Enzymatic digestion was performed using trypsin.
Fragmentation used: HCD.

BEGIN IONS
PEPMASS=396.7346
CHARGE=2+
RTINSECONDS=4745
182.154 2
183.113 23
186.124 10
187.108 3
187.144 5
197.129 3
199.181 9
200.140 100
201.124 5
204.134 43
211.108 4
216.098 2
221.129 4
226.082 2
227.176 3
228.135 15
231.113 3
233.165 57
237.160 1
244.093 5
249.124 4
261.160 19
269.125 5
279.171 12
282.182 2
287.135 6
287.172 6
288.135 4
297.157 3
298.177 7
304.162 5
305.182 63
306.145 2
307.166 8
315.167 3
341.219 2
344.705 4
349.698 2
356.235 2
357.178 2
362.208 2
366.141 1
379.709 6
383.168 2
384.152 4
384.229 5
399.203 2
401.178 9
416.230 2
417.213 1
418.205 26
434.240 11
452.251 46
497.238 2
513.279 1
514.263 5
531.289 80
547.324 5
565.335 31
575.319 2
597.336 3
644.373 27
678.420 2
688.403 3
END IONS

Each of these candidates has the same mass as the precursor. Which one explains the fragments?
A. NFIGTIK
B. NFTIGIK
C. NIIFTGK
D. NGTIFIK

Result: C, NIIFTGK.

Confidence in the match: 99%
Ions assigned:
186.124,y2-H2O
187.108,y2-NH3
199.181,int(II-CO)
200.140,a2
204.134,y2
211.108,b2-NH3
221.129,int(FT-CO)
227.176,int(II)
228.135,b2
231.113,int(FT-H2O)
233.165,int(IF-CO)
249.124,int(FT)
261.160,int(IF)
287.172,y3-H2O
288.135,int(FTG-H2O)
305.182,y3
306.145,int(FTG)
341.219,b3
362.208,int(IFT)
434.240,y4-H2O
452.251,y4
547.324,y5-H2O
565.335,y5
678.420,y6